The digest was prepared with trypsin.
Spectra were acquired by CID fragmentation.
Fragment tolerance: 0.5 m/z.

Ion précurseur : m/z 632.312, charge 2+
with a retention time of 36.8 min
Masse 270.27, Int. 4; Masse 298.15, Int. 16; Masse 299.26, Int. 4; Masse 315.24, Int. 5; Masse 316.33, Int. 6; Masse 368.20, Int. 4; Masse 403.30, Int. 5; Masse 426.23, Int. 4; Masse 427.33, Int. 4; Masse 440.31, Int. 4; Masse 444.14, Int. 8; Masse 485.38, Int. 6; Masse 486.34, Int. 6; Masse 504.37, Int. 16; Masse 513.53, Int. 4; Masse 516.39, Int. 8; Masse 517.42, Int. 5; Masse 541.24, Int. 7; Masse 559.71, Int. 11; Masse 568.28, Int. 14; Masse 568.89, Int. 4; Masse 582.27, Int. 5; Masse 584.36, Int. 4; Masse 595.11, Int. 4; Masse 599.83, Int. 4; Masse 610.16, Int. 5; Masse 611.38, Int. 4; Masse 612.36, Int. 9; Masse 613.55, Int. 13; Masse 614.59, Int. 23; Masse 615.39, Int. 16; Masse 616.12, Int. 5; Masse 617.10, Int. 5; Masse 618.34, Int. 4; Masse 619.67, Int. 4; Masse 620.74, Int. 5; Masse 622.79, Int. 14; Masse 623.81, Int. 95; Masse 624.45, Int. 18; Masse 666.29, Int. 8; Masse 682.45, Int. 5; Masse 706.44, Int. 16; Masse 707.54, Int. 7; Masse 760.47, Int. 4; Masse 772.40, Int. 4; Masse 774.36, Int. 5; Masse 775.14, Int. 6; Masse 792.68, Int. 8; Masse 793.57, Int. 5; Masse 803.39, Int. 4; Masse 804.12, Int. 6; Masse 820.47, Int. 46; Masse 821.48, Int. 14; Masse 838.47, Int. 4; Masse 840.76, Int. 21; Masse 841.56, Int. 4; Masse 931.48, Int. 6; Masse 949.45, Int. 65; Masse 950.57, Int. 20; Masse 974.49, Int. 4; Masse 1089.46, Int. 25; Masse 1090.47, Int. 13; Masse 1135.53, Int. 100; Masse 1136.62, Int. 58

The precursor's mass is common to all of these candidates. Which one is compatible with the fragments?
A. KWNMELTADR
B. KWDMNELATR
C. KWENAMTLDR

Choice C, KWENAMTLDR. A count of matched b and y ions gives 6 for A, 6 for B and 12 for C.

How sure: secure
Interpreted peaks: 298.15 [b2-17], 315.24 [b2], 403.30 [y3], 426.23 [b3-18], 427.33 [b3-17], 444.14 [b3], 504.37 [y4], 541.24 [b4-17], 568.28 [y9(2+)], 612.36 [b5-17], 706.44 [y6], 707.54 [y6 isotope], 760.47 [b6], 803.39 [y7-17], 820.47 [y7], 821.48 [y7 isotope], 931.48 [y8-18], 949.45 [y8], 950.57 [y8 isotope], 974.49 [b8], 1089.46 [b9], 1090.47 [b9 isotope], 1135.53 [y9], 1136.62 [y9 isotope]